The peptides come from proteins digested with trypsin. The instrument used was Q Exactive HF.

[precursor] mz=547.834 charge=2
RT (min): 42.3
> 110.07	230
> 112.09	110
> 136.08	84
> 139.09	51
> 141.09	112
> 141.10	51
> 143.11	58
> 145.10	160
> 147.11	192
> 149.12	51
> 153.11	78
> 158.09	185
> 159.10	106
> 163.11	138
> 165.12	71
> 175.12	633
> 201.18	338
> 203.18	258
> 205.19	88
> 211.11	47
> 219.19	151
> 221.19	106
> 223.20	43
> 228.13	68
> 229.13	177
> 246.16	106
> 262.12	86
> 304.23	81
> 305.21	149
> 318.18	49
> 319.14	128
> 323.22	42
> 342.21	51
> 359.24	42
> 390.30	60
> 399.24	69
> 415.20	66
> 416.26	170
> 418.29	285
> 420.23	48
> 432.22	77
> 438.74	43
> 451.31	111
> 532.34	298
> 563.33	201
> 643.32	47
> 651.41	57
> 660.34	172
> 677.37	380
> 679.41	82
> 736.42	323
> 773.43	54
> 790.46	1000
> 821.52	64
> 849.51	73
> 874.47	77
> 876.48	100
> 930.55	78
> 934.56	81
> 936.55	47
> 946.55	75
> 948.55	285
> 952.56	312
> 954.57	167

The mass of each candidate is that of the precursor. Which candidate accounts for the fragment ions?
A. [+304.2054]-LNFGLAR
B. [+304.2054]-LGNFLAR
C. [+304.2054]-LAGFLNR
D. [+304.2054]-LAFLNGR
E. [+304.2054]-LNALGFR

Candidate A. Matches among the b and y ions: 11 for A, 7 for B, 3 for C, 3 for D and 5 for E.

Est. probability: 0.99
Peak identities:
112.09 → imm. R-NH3
158.09 → y1-NH3
175.12 → y1
229.13 → y2-NH3
246.16 → y2
318.18 → int(FGL)
319.14 → int(NFG)
342.21 → y3-NH3
359.24 → y3
390.30 → a1
399.24 → y4-NH3
416.26 → y4
418.29 → b1
432.22 → int(NFGL)
532.34 → b2
563.33 → y5
651.41 → a3
660.34 → y6-NH3
677.37 → y6
679.41 → b3
736.42 → b4
821.52 → a5
849.51 → b5